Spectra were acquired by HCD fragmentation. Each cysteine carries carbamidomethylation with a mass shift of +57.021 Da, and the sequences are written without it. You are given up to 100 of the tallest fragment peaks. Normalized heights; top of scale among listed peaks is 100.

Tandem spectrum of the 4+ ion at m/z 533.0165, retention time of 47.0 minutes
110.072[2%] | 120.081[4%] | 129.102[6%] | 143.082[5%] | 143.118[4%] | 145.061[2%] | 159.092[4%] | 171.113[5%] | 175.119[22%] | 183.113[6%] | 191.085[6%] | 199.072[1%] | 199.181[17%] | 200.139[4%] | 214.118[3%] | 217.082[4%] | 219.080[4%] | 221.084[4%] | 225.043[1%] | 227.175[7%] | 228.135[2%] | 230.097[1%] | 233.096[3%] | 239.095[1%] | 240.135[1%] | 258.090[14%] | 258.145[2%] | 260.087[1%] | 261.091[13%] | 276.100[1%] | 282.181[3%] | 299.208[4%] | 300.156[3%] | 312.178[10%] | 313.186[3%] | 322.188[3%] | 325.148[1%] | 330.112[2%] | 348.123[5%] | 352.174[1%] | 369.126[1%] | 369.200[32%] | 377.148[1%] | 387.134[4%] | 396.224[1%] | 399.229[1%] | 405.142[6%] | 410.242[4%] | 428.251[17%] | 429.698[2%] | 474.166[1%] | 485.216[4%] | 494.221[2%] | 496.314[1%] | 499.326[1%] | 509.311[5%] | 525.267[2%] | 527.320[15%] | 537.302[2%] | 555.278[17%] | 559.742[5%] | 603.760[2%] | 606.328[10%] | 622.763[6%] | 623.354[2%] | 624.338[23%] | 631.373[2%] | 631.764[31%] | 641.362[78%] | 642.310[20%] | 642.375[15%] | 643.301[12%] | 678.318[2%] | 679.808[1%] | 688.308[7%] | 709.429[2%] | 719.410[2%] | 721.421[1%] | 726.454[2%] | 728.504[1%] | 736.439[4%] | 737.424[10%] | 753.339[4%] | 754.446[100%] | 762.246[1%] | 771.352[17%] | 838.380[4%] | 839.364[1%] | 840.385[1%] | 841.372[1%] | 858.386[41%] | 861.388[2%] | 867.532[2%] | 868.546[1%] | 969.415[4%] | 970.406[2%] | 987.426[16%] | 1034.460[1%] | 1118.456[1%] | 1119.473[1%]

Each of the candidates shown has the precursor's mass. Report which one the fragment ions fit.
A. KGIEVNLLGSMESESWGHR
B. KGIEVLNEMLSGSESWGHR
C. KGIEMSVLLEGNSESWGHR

Best fit: A
Number of matched b and y ions: 19 for A, 13 for B and 10 for C.

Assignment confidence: very high
What each peak is: 754.446 -> b7, 641.362 -> b6, 858.386 -> y7, 369.200 -> y3, 631.764 -> y11^2, 624.338 -> b6-NH3, 175.119 -> y1, 642.310 -> y5, 771.352 -> y6, 555.278 -> y4, 199.181 -> internal LL-CO, 428.251 -> b4, 987.426 -> y8, 527.320 -> b5, 258.090 -> internal GSM-H2O, 261.091 -> internal ME, 737.424 -> b7-NH3, 312.178 -> y2, 688.308 -> y12^2, 227.175 -> internal LL, 191.085 -> internal SM-CO, 405.142 -> internal GSME, 622.763 -> y11-H2O^2, 559.742 -> y9^2, 348.123 -> internal SME, 509.311 -> b5-H2O, 171.113 -> internal GI, 410.242 -> b4-H2O, 200.139 -> internal NL-CO, 736.439 -> b7-H2O, 159.092 -> imm(W), 217.082 -> internal ES, 485.216 -> y8-H2O^2, 299.208 -> b3, 219.080 -> internal SM, 143.118 -> internal GI-CO, 969.415 -> y8-H2O, 753.339 -> y6-H2O, 233.096 -> internal ME-CO, 282.181 -> b3-NH3, 300.156 -> internal GIE, 214.118 -> internal VN, 623.354 -> b6-H2O, 970.406 -> y8-NH3, 330.112 -> internal SME-H2O, 429.698 -> y7^2, 494.221 -> y8^2, 726.454 -> a7, 228.135 -> internal NL, 867.532 -> b8, 258.145 -> internal LGS, 145.061 -> internal GS, 110.072 -> imm(H), 276.100 -> internal GSM, 240.135 -> internal LGS-H2O, 352.174 -> y3-NH3, 199.072 -> internal ES-H2O, 499.326 -> a5